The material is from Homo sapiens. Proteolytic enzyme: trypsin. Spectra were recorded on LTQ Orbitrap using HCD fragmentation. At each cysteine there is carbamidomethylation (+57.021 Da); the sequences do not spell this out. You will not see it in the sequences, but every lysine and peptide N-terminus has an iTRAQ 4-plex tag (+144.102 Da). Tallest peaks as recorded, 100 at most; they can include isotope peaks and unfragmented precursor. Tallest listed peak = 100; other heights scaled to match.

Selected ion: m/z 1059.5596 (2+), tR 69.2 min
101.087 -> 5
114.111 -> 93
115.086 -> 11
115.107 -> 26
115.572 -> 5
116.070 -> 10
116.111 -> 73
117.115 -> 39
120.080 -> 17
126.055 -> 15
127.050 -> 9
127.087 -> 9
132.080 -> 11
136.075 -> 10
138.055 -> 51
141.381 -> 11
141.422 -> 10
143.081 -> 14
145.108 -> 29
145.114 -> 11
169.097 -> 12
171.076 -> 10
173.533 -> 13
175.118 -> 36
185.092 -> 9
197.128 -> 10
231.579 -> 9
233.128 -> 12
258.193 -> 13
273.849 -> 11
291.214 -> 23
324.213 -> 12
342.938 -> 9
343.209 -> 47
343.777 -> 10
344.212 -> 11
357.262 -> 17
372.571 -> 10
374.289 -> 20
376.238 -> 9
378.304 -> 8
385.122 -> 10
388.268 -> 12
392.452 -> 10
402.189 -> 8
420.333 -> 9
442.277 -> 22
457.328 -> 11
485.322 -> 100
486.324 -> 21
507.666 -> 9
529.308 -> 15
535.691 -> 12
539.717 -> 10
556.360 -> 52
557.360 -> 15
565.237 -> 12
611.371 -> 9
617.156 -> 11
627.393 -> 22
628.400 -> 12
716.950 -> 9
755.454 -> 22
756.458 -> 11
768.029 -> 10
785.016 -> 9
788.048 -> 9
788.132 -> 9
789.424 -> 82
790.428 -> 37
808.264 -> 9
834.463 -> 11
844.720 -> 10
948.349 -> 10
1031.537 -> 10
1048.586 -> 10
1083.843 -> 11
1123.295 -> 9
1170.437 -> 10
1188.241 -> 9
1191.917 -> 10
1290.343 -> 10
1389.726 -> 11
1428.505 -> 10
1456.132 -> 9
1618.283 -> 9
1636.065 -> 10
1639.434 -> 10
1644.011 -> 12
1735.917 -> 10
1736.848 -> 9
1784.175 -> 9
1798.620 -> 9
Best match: LVQAAQMLQSDPYSVPAR
Confidence: secure, 99%
Runners-up: none
Chemical formula: C90[13C]3H152N25[15N]O28S | Error: -0.7 ppm | Matched intensity: 52% | Cleavages seen: 11 of 17 | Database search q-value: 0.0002 | Observed mass: 2117.105 Da
Fragment annotation:
114.111: reporter ion
115.107: reporter ion
116.111: reporter ion
117.115: reporter ion
136.075: Imm-Y
145.108: tag ion
175.118: y1
258.193: b1
343.209: y3
344.212: y3 iso1
357.262: b2
442.277: y4
457.328: a3
485.322: b3
486.324: b3 iso1
529.308: y5
556.360: b4
557.360: b4 iso1
627.393: b5
628.400: b5 iso1
755.454: b6
756.458: b6 iso1
789.424: y7
790.428: y7 iso1